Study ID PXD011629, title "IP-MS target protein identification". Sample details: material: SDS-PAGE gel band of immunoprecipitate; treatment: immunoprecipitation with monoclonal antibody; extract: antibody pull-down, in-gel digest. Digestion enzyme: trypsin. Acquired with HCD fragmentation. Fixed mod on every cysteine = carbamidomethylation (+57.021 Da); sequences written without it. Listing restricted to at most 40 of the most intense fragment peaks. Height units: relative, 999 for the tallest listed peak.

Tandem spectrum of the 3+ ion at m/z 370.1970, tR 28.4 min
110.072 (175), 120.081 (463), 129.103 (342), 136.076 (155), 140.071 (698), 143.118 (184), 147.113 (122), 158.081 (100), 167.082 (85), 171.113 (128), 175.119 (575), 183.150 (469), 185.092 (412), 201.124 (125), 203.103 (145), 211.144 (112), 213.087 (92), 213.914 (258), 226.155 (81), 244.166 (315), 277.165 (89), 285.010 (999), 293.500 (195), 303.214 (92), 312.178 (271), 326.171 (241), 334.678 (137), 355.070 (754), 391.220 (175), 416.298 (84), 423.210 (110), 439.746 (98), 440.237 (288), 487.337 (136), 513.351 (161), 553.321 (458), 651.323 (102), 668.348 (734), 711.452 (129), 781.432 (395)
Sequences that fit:
1. ETPLDLQHR: confident, 99%
Mods: none
Matched intensity: 39%
Bonds covered: 7 of 8
From protein: Chitobiosyldiphosphodolichol beta-mannosyltransferase (ALG1, Q9BT22)
Stretches of unproven order: E1-T2
Peak labels:
110.072 175 H immonium
120.081 463 none
129.103 342 none
136.076 155 none
140.071 698 none
143.118 184 none
147.113 122 none
158.081 100 none
167.082 85 none
171.113 128 none
175.119 575 y1
183.150 469 none
185.092 412 none
201.124 125 none
203.103 145 a2
211.144 112 none
213.087 92 b2-H2O
213.914 258 none
226.155 81 none
244.166 315 none
277.165 89 y4++
285.010 999 none
293.500 195 y7+++
303.214 92 none
312.178 271 y2
326.171 241 int PLD
334.678 137 y5++
355.070 754 none
391.220 175 y6++
416.298 84 none
423.210 110 y3-NH3
439.746 98 y7++
440.237 288 y3
487.337 136 none
513.351 161 none
553.321 458 y4
651.323 102 none
668.348 734 y5
711.452 129 none
781.432 395 y6